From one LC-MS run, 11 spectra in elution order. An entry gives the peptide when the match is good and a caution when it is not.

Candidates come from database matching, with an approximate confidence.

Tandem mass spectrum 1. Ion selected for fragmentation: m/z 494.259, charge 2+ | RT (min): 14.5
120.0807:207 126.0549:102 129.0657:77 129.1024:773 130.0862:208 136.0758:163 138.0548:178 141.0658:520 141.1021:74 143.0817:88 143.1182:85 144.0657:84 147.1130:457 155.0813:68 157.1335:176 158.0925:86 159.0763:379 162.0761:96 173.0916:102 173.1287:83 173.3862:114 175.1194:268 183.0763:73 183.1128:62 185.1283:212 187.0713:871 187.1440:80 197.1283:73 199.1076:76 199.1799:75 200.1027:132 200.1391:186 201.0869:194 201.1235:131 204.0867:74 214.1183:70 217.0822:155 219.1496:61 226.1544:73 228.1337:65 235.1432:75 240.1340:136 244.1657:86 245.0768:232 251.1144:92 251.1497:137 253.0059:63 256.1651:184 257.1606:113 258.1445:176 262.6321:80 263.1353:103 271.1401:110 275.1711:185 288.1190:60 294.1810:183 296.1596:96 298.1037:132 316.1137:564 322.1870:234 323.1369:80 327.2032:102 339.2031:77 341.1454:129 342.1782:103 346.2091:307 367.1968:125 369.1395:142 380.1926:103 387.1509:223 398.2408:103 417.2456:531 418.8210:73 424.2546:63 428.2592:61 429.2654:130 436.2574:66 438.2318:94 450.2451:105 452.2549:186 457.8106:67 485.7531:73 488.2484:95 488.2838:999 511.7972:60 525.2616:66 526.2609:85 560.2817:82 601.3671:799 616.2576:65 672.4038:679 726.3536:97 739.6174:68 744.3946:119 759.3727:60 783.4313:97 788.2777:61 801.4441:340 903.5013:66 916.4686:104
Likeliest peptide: EDAAIAIER [0.90]
Neutral mass: 986.503 Da
Residues the ladder does not order: E1-D2, I7-E8
Ions assigned: 175.1194 y1 | 417.2456 y3 | 488.2838 y4 | 601.3671 y5 | 672.4038 y6 | 245.0768 b2 | 316.1137 b3 | 387.1509 b4 | 158.0925 y1-17 | 298.1037 b3-18 | 369.1395 b4-18 | 217.0822 a2 | 288.1190 a3 | 256.1651 internal AAI | 327.2032 internal AAIA

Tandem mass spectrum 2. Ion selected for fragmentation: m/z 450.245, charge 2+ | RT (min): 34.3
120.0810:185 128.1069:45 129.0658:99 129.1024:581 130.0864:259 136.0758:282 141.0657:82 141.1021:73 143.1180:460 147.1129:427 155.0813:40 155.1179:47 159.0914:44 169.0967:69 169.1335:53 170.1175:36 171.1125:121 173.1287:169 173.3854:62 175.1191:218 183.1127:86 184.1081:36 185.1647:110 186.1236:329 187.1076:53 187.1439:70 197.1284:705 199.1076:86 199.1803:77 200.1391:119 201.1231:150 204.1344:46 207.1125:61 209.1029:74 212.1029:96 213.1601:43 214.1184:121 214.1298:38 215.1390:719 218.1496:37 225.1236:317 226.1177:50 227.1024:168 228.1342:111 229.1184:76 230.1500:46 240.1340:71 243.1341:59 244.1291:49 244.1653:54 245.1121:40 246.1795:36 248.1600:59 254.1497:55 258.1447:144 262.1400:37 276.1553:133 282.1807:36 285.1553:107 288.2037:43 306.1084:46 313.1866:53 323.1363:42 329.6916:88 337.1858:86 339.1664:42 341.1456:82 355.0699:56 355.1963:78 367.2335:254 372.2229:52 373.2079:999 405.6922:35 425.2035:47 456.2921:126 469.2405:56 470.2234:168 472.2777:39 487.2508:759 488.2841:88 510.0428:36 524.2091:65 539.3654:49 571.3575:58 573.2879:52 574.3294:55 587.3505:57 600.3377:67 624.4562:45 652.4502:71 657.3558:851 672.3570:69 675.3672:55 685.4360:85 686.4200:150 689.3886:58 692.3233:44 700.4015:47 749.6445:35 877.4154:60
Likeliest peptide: ELGLNPEK [0.95]
Neutral mass: 898.475 Da
Residues the ladder does not order: E1-L2
Ions assigned: 147.1129 y1 | 276.1553 y2 | 373.2079 y3 | 487.2508 y4 | 244.1291 y4^2+ | 600.3377 y5 | 657.3558 y6 | 243.1341 b2 | 129.1024 y1-18 | 130.0864 y1-17 | 258.1447 y2-18 | 355.1963 y3-18 | 469.2405 y4-18 | 470.2234 y4-17 | 225.1236 b2-18 | 215.1390 a2 | 285.1553 internal GLN | 323.1363 internal NPE-18 | 341.1456 internal NPE

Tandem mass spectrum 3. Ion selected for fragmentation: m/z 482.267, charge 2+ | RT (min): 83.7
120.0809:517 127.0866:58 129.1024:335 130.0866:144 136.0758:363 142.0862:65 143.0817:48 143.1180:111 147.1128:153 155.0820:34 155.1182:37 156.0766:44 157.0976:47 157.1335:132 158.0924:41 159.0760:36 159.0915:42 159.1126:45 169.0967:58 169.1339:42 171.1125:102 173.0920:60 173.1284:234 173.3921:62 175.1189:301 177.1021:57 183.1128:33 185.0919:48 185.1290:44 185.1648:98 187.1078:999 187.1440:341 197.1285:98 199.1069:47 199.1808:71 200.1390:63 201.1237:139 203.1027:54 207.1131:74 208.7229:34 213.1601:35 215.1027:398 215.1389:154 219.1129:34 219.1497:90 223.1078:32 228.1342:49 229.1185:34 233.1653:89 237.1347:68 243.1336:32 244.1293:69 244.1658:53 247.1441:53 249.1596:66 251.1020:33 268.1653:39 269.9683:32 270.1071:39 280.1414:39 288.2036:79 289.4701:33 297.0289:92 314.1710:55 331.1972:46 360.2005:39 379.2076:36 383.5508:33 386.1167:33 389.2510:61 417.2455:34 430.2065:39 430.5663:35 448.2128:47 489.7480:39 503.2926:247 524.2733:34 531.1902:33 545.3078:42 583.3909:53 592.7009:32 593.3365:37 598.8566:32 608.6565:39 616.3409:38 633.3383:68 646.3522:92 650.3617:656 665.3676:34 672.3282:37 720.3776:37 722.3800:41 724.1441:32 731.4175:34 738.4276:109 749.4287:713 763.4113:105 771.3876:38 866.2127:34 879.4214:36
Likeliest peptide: DVVFNTLR [0.90]
Neutral mass: 962.519 Da
Residues the ladder does not order: D1-V2
Ions assigned: 175.1189 y1 | 288.2036 y2 | 389.2510 y3 | 503.2926 y4 | 650.3617 y5 | 749.4287 y6 | 215.1027 b2 | 314.1710 b3 | 158.0924 y1-17 | 633.3383 y5-17 | 731.4175 y6-18 | 187.1078 a2 | 187.1440 internal TL-28 | 197.1285 internal TL-18 | 215.1389 internal TL | 219.1497 internal VF-28 | 247.1441 internal VF | 120.0809 imm. F

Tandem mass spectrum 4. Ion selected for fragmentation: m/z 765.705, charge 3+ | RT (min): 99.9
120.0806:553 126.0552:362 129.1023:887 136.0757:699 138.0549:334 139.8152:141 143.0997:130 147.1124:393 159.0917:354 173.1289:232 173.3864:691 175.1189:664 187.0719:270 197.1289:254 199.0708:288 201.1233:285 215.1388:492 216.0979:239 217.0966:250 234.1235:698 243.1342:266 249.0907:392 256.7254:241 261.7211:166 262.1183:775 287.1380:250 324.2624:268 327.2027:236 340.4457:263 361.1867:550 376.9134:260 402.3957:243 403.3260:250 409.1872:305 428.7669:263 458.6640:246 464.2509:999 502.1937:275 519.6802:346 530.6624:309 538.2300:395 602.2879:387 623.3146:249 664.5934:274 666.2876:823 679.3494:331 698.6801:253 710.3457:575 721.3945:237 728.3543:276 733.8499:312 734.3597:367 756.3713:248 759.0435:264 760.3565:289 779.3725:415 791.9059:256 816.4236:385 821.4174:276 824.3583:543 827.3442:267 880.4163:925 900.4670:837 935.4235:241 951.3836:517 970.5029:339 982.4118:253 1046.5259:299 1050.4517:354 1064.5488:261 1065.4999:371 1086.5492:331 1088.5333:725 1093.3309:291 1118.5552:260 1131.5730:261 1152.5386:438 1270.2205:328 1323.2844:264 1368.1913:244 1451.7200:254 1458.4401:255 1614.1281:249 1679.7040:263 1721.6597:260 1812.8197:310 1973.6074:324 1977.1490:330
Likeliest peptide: NFVGQAATSPGISGQTIQESM(ox)R [0.99]
Neutral mass: 2294.093 Da
Residues the ladder does not order: N1-F2, G4-S9, P10-I12, G14-Q15, S20-M21
Ions assigned: 175.1189 y1 | 409.1872 y3 | 538.2300 y4 | 666.2876 y5 | 779.3725 y6 | 880.4163 y7 | 1065.4999 y9 | 1152.5386 y10 | 710.3457 y13^2+ | 262.1183 b2 | 361.1867 b3 | 602.2879 y5-64 | 816.4236 y7-64 | 1088.5333 y10-64 | 234.1235 a2 | 120.0806 imm. F

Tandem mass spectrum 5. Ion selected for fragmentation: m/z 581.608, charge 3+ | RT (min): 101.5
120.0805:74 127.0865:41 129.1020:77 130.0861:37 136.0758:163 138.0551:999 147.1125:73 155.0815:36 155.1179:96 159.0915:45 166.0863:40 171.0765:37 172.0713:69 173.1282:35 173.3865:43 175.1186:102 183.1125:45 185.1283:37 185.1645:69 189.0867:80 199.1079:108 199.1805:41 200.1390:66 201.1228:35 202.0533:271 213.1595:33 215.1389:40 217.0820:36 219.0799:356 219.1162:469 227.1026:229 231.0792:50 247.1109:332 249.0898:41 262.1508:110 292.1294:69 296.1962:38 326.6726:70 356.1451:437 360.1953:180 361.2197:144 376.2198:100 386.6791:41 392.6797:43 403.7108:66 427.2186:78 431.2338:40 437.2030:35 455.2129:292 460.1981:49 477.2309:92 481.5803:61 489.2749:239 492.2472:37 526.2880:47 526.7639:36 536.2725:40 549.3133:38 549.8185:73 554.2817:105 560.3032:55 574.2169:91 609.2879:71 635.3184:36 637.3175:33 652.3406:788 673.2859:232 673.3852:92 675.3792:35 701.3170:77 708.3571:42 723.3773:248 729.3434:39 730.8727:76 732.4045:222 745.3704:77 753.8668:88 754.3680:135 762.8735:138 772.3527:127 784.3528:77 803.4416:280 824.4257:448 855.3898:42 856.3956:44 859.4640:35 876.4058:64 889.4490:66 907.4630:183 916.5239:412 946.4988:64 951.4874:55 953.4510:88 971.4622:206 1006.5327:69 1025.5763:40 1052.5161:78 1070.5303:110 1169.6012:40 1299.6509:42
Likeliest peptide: no reliable match
Neutral mass: 1741.802 Da

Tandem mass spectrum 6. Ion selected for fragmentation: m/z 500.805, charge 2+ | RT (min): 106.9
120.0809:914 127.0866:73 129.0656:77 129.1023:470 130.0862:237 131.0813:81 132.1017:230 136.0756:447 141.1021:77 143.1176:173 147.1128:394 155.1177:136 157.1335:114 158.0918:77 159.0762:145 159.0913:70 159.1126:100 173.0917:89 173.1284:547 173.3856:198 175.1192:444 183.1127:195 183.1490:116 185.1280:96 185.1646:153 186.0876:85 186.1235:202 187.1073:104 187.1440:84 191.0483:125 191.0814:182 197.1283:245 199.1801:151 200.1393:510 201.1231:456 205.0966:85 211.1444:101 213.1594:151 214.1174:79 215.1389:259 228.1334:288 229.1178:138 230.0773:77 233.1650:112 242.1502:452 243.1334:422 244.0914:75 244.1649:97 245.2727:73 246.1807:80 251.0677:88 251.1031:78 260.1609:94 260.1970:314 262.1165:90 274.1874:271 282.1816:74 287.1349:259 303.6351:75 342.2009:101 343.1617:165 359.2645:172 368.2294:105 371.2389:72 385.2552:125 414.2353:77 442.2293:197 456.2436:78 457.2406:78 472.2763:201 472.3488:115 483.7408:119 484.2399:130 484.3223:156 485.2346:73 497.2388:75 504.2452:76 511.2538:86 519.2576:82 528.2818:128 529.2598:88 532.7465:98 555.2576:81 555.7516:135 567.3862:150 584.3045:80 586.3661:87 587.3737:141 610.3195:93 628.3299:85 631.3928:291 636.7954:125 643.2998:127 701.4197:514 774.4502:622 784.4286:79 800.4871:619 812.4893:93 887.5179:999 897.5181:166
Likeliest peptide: ISVNDLVIK [0.50] / LSVNDLVIK [0.50]
These differ only by I and L, which have the same mass.
Neutral mass: 999.595 Da
Ions assigned (first sequence): 147.1128 y1 | 260.1970 y2 | 359.2645 y3 | 472.3488 y4 | 587.3737 y5 | 701.4197 y6 | 800.4871 y7 | 887.5179 y8 | 201.1231 b2 | 414.2353 b4 | 529.2598 b5 | 129.1023 y1-18 | 130.0862 y1-17 | 183.1127 b2-18 | 282.1816 b3-18 | 511.2538 b5-18 | 173.1284 a2 | 343.1617 internal NDL | 442.2293 internal VNDL

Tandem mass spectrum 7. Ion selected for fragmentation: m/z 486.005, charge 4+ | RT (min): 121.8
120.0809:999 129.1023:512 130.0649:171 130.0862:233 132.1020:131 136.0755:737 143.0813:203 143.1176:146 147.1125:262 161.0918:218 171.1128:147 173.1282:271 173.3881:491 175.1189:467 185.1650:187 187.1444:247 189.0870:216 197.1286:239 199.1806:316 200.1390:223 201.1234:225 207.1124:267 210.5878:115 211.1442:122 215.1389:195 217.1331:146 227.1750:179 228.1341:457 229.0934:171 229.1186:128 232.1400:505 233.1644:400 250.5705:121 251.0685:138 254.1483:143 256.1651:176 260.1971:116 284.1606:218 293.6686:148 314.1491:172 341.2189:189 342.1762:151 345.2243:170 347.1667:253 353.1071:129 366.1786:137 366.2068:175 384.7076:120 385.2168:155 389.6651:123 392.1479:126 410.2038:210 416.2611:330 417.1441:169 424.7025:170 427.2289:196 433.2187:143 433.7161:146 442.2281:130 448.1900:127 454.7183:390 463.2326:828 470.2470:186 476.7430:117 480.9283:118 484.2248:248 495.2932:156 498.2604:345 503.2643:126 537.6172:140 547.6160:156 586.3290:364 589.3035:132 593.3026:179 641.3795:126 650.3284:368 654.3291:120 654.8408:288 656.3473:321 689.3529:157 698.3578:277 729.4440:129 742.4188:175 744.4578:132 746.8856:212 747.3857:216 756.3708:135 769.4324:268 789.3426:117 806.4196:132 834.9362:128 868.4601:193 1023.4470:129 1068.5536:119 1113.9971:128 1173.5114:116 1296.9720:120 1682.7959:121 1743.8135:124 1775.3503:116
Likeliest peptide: STIFPSFVGHTIAVHDGR [0.99]
Neutral mass: 1939.991 Da
Residues the ladder does not order: S1-T2, I3-F4, F7-G9, T11-I12, A13-V14
Ions assigned: 175.1189 y1 | 232.1400 y2 | 347.1667 y3 | 484.2248 y4 | 654.3291 y6 | 868.4601 y8 | 503.2643 y9^2+ | 654.8408 y12^2+ | 698.3578 y13^2+ | 746.8856 y14^2+ | 498.2604 y14^3+ | 189.0870 b2 | 689.3529 y13-18^2+ | 284.1606 b3-18 | 161.0918 a2 | 120.0809 imm. F | 747.3857 y14^2+ isotope
Apparently also in the isolation window: LGANAILGVSM(ox)AVAR (3+, m/z 486.94): 171.1128 b2 | 345.2243 y3 | 416.2611 y4 | 427.2289 b5 | 650.3284 y6 | 806.4196 y8

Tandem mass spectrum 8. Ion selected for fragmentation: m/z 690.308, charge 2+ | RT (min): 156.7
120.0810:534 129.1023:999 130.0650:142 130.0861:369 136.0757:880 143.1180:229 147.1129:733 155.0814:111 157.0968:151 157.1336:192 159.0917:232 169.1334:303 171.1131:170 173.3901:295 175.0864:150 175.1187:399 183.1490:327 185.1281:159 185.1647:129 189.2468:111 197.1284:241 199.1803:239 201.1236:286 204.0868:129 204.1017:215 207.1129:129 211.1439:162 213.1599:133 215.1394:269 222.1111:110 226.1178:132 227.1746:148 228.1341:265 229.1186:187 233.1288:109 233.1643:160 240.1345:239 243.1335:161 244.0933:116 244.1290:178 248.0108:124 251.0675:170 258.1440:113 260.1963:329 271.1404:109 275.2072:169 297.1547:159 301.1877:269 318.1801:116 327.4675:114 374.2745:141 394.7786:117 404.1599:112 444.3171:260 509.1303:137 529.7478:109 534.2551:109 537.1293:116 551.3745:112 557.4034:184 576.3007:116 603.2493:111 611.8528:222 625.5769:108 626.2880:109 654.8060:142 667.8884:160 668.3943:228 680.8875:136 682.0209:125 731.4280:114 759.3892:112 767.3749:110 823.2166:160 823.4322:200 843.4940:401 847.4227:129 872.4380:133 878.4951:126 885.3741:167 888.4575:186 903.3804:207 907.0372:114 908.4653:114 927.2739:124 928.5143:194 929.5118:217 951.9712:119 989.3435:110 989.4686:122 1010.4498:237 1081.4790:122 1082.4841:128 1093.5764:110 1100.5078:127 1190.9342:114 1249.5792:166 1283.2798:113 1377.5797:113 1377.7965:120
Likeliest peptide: unknown
Neutral mass: 1378.601 Da

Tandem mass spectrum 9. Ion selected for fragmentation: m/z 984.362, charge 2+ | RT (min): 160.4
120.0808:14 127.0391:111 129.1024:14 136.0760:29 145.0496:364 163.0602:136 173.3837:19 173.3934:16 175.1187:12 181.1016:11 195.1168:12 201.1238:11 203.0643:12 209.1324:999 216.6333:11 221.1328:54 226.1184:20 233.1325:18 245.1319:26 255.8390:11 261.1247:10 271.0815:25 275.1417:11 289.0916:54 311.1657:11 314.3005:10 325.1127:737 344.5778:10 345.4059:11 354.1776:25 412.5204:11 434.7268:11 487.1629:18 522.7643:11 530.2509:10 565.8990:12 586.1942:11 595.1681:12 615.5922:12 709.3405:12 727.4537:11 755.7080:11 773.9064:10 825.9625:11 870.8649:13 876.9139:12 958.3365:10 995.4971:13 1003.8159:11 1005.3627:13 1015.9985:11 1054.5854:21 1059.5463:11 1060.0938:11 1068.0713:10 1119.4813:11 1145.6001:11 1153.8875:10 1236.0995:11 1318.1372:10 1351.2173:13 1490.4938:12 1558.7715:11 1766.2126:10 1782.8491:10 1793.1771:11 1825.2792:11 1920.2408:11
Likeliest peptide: unidentified
Neutral mass: 1966.709 Da

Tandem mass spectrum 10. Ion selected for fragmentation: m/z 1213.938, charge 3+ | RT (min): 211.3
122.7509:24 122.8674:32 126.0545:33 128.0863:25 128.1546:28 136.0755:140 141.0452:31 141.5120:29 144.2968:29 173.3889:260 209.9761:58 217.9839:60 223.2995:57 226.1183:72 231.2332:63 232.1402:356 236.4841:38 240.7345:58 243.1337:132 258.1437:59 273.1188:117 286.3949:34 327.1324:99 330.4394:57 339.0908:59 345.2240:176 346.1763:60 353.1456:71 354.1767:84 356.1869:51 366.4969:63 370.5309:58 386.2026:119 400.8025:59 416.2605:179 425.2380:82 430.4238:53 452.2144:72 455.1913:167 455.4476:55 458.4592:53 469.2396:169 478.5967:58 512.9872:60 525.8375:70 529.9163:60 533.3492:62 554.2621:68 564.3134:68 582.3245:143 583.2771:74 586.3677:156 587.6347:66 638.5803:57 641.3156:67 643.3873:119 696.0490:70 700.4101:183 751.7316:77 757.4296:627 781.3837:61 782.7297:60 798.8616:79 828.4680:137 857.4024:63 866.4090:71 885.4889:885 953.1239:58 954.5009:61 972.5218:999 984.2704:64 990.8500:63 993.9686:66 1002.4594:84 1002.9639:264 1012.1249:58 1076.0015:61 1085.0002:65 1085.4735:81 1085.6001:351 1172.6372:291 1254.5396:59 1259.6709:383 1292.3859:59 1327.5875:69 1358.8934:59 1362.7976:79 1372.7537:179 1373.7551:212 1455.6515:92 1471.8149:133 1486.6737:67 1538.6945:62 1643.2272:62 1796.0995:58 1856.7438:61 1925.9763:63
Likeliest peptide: unknown
Neutral mass: 3638.792 Da

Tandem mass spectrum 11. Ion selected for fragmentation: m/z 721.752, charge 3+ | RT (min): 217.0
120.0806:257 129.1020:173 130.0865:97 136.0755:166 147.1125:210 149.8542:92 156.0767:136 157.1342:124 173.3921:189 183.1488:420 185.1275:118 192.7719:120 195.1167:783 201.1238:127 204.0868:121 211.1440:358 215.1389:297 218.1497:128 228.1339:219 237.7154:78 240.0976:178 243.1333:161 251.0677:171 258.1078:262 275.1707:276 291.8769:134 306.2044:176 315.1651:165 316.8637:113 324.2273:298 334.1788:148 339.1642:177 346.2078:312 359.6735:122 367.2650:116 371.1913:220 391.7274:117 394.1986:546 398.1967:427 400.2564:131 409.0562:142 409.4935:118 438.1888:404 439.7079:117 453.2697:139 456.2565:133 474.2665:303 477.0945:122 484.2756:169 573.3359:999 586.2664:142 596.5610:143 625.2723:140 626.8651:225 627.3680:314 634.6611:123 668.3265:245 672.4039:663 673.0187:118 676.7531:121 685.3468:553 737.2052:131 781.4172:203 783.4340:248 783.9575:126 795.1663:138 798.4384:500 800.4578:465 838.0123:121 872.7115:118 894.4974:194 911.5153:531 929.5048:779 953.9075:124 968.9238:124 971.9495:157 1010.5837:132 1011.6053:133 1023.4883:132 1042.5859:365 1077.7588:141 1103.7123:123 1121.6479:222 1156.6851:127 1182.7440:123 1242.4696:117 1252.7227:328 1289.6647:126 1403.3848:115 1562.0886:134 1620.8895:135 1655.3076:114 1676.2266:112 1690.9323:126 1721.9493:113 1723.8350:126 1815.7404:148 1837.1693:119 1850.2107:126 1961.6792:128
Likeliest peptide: none found
Neutral mass: 2162.234 Da

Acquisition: Label-free metaproteomics of stool microbes from healthy volunteers and ulcerative colitis patients, run in parallel with 16S rRNA sequencing, to find proteins differing between the groups. A subset of samples was also enriched with a biotinylated fluorophosphonate probe to profile active serine hydrolases. Experimental condition: organism: human gut microbiota; material: fecal microbes (stool). Peptides were generated by digestion with trypsin. Spectra were recorded on Orbitrap Fusion using HCD fragmentation.